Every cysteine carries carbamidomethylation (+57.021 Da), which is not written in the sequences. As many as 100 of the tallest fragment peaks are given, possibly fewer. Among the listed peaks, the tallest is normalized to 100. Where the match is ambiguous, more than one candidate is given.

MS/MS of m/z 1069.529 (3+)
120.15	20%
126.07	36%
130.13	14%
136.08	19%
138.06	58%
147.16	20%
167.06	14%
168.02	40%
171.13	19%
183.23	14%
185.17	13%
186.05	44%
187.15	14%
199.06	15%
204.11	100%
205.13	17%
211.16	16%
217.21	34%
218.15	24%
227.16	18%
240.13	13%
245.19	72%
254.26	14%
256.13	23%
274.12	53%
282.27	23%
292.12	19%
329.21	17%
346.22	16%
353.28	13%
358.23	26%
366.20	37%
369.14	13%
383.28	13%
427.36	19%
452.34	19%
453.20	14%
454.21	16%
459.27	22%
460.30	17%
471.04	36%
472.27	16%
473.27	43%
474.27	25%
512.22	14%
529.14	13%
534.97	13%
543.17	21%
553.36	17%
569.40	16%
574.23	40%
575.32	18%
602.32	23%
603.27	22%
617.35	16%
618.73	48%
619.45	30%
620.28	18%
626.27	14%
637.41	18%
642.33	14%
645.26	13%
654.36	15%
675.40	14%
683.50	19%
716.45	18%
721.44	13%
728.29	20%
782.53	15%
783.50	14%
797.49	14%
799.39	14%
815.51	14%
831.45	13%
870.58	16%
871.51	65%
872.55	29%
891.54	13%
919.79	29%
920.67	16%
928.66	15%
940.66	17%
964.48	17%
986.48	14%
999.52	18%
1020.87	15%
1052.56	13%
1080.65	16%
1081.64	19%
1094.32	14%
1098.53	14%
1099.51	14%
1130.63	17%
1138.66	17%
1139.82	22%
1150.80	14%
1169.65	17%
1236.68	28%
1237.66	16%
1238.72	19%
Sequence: VAPLATTEDSLASIPFIDEPTS[Phospho]PSIDLQAK
Certainty: 95%
Lower-ranked matches: -
Modifications: phosphorylation on S22
Calculated mass: 3205.5683 Da
Matched intensity: 25%
Backbone bonds with an ion: 12 of 29
Protein match: Rho GTPase-activating protein 23 (ARHGAP23, Q9P227)
Location: 533-562
Neutral mass: 3205.565 Da
Identified fragments:
m/z 120.15: imm. F
m/z 130.13: y1-NH3
m/z 147.16: y1
m/z 171.13: b2
m/z 240.13: a3
m/z 329.21: y3-NH3
m/z 346.22: y3
m/z 452.34: b5
m/z 459.27: y4
m/z 471.04: y9-H3PO4^2+
m/z 553.36: b6
m/z 574.23: y5
m/z 575.32: y5 iso1
m/z 618.73: y11^2+
m/z 654.36: b7
m/z 871.51: y8
m/z 872.55: y8 iso1
m/z 1080.65: b11-H2O
m/z 1098.53: b11
m/z 1138.66: y11-H3PO4
m/z 1169.65: b12
m/z 1236.68: y11
m/z 1237.66: y11 iso1
m/z 1238.72: b13-H2O

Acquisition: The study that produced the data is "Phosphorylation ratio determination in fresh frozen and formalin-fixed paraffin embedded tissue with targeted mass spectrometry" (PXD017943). The sample analysed here came from Homo sapiens. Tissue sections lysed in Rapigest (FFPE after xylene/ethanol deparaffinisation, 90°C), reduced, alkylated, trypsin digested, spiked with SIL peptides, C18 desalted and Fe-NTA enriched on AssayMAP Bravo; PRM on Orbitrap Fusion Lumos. Sample conditions: material: fresh frozen brain tissue; clinical group: normal brain. What were the spectra measured on? Orbitrap Fusion Lumos. The fragment scans are low resolution (about ±0.5 m/z).